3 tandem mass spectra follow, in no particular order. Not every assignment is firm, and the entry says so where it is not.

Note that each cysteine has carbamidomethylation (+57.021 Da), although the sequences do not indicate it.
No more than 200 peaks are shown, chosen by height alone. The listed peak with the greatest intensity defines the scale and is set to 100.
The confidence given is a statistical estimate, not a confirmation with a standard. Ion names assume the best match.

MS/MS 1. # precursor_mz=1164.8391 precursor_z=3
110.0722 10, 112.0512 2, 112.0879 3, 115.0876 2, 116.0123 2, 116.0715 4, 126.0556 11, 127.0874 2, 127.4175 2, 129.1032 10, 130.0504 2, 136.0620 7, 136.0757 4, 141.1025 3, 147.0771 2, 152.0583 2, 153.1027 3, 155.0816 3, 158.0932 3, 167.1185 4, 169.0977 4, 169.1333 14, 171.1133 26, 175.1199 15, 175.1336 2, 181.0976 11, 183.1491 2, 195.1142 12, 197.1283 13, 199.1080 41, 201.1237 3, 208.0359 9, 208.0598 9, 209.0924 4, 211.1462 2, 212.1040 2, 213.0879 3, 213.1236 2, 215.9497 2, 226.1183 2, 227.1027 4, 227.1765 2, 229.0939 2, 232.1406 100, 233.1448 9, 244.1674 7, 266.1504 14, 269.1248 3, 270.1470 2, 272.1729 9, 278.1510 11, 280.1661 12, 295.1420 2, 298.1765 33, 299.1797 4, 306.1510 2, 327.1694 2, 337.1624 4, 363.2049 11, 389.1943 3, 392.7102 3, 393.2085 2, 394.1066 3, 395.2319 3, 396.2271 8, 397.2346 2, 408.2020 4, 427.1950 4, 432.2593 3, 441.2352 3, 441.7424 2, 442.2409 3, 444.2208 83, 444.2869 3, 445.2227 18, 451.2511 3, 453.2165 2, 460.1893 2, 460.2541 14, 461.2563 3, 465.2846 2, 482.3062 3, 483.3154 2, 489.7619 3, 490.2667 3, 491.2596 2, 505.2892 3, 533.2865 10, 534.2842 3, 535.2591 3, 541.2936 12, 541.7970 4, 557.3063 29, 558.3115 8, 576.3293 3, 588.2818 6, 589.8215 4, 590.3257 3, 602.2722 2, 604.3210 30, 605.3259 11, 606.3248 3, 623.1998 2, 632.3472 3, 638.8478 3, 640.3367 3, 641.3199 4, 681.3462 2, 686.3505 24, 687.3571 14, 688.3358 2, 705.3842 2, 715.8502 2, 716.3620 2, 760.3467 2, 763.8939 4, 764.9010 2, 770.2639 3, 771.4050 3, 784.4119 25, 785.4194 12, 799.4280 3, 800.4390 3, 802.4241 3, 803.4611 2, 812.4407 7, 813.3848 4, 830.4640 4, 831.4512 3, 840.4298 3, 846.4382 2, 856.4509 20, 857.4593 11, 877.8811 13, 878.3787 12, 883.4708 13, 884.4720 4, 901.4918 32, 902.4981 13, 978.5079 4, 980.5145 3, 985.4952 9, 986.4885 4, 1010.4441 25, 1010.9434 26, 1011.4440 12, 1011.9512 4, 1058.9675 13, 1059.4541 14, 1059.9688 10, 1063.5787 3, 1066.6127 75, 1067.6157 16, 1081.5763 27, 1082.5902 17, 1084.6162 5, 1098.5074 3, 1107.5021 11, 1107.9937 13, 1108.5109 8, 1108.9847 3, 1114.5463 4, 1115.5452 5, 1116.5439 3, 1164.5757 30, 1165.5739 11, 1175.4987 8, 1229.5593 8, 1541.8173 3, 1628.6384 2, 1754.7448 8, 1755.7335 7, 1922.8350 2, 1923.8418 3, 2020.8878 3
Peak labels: none
Hits: no confident match

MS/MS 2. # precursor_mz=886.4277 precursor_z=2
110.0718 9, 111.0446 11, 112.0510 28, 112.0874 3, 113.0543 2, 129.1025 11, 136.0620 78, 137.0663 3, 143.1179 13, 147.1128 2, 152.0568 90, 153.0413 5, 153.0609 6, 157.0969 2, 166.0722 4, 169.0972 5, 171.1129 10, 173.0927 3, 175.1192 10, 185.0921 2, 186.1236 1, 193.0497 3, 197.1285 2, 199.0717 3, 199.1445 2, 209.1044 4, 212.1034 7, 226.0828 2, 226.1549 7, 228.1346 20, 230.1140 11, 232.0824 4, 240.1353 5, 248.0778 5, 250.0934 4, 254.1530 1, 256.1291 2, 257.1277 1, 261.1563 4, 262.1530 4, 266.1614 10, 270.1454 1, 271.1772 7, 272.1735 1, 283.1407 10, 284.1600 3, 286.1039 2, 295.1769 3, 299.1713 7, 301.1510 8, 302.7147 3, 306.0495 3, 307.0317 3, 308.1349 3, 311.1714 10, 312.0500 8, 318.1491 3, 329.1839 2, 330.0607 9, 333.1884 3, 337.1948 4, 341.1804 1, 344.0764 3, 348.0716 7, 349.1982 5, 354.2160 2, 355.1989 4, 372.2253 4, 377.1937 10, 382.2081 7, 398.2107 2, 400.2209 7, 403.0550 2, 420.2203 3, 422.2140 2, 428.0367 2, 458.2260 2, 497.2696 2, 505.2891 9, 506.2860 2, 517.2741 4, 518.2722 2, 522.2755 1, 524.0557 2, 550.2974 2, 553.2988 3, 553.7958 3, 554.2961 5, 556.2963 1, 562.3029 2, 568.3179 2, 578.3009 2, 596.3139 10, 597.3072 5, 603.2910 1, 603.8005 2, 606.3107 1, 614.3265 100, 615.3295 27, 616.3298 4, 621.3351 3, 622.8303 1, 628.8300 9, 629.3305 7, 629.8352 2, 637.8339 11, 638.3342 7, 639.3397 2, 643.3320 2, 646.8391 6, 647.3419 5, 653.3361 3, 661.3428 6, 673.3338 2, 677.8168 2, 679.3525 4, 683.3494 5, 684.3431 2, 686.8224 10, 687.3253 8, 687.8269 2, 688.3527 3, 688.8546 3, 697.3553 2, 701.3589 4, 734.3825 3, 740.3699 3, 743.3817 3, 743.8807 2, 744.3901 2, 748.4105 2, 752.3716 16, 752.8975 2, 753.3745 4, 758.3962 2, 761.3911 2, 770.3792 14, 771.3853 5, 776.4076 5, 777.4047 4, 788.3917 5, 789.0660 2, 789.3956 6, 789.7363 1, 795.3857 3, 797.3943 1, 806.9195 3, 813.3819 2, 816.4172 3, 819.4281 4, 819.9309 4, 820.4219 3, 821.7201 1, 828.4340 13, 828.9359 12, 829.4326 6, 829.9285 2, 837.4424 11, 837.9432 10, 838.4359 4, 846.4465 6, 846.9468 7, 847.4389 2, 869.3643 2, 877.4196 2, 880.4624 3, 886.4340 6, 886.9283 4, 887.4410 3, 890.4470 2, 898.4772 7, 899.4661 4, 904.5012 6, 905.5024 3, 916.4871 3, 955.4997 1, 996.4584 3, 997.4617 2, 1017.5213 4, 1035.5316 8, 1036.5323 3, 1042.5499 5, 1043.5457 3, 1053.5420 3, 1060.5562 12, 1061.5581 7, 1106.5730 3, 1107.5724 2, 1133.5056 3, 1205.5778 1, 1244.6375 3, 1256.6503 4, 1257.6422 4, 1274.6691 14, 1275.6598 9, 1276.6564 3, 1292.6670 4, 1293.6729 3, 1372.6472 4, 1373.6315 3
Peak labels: 614.33 [y6]; 615.33 [y6 M+1]; 228.13 [b3]; 770.38 [y8-H3PO4]; 1274.67 [y13-H3PO4]; 143.12 [a2]; 1060.56 [b12-H3PO4]; 230.11 [internal GAT]; 637.83 [y13-H3PO4++]; 837.44 [precursor-H3PO4++]; 175.12 [y1]; 837.94 [precursor-H3PO4++ M+1]; 686.82 [y13++]; 377.19 [internal PAAH]; 171.11 [b2]; 596.31 [y6-H2O]; 1275.66 [y13-H3PO4 M+1]; 110.07 [Imm-H]; 505.29 [internal PAAHK]; 687.33 [y13++ M+1]; 1035.53 [y10-H3PO4]; 299.17 [b4]; 212.10 [internal GAT-H2O]; 382.21 [b5-H2O]; 271.18 [a4]; 898.48 [y9-H3PO4]; 638.33 [y13-H3PO4++ M+1]; 400.22 [b5]; 1061.56 [b12-H3PO4 M+1]; 886.43 [precursor++]; 904.50 [b10]; 683.35 [y7-H3PO4]; 771.39 [y8-H3PO4 M+1]; 240.14 [internal PAA]; 597.31 [y6-H2O M+1]; 776.41 [b9]; 517.27 [y5]; 616.33 [y6 M+2]; 838.44 [precursor-H3PO4++ M+2]; 777.40 [b9 M+1]; 337.19 [internal AHK]; 1372.65 [y13]; 372.23 [a5]; 262.15 [y2]; 886.93 [precursor++ M+1]; 899.47 [y9-H3PO4 M+1]; 1133.51 [y10]; 1373.63 [y13 M+1]; 1036.53 [y10-H3PO4 M+1]; 1276.66 [y13-H3PO4 M+2]; 688.35 [y14-H3PO4++]; 1106.57 [y11-H3PO4]; 420.22 [y4]; 996.46 [y9]; 621.34 [b8-H2O]; 887.44 [precursor++ M+2]; 688.85 [y14-H3PO4++ M+1]; 905.50 [b10 M+1]; 333.19 [y3]; 112.09 [Imm-R-NH3]; 748.41 [a9]; 758.40 [b9-H2O]; 506.29 [internal PAAHK M+1]; 1107.57 [y11-H3PO4 M+1]; 550.30 [b7-H2O]; 329.18 [internal VGAT]; 684.34 [y7-H3PO4 M+1]; 687.83 [y13++ M+2]; 677.82 [y13-H2O++]; 518.27 [y5 M+1]; 877.42 [precursor-H2O++]; 497.27 [b6]; 256.13 [internal PSA]; 997.46 [y9 M+1]; 270.15 [internal ATP]; 341.18 [internal ATPA]
Hits:
* AVGATPAAHKSS(+79.97)PPSASR (90%)
* AVGATPAAHKS(+79.97)SPPSASR (10%)
The peaks do not settle the modification site.
Modified residues: phosphorylation on S12
Formula: C71H119N24O27P
Monoisotopic mass: 1770.8414 Da
Matched intensity: 45%
Stretches of unproven order: A1-V2, S11-S12

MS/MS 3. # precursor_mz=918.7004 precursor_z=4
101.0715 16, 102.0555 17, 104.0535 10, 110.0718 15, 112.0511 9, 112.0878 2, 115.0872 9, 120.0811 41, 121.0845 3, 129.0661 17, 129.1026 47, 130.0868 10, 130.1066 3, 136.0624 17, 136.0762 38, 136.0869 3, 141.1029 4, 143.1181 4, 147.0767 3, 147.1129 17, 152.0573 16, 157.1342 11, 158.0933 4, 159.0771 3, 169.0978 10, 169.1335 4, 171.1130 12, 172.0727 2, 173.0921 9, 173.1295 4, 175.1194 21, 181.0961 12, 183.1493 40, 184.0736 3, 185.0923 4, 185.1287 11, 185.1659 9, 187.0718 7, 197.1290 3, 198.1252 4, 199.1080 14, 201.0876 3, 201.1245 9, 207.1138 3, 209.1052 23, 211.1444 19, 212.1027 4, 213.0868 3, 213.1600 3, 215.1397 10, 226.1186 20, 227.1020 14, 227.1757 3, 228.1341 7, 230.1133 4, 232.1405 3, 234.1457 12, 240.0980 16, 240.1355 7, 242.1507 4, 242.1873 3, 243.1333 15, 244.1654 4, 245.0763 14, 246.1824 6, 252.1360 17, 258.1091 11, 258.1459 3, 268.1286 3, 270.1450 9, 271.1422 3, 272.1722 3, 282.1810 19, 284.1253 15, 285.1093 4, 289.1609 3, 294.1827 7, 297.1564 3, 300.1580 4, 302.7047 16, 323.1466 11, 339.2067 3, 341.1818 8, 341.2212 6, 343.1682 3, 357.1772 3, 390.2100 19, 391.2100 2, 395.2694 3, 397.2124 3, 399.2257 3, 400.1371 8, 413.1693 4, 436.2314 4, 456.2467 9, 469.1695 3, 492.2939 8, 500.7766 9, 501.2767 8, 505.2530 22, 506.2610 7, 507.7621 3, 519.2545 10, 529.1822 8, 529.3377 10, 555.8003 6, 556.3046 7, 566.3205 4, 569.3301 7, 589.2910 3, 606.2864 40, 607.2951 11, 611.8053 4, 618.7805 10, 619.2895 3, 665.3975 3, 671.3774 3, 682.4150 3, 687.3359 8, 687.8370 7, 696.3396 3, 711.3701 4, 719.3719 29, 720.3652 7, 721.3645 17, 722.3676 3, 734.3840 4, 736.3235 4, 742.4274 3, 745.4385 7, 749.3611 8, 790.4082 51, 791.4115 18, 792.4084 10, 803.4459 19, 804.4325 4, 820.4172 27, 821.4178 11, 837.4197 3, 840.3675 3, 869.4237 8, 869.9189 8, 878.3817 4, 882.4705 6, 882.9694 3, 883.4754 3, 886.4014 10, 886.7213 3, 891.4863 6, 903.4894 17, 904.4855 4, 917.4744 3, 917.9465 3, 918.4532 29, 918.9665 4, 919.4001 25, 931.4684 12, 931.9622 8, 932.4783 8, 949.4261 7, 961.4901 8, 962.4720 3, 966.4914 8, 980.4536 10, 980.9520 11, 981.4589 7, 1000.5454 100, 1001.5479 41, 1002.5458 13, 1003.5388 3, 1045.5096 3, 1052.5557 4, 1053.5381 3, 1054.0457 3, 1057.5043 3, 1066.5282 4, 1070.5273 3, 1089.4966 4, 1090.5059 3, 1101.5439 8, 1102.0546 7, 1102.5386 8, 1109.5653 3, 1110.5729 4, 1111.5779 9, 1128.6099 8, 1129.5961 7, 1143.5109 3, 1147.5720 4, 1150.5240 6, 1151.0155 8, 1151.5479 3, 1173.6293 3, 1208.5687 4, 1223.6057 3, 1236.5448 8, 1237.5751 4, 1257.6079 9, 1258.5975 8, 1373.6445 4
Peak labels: none
Hits: no peptide assigned

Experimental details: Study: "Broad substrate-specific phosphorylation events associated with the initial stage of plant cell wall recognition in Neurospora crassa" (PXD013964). The material is from Neurospora crassa. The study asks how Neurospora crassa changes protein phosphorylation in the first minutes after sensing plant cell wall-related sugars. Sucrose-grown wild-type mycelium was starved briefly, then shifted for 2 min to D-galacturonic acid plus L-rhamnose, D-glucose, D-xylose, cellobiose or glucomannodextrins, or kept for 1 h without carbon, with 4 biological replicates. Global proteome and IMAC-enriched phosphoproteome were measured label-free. MS instrument: Q Exactive.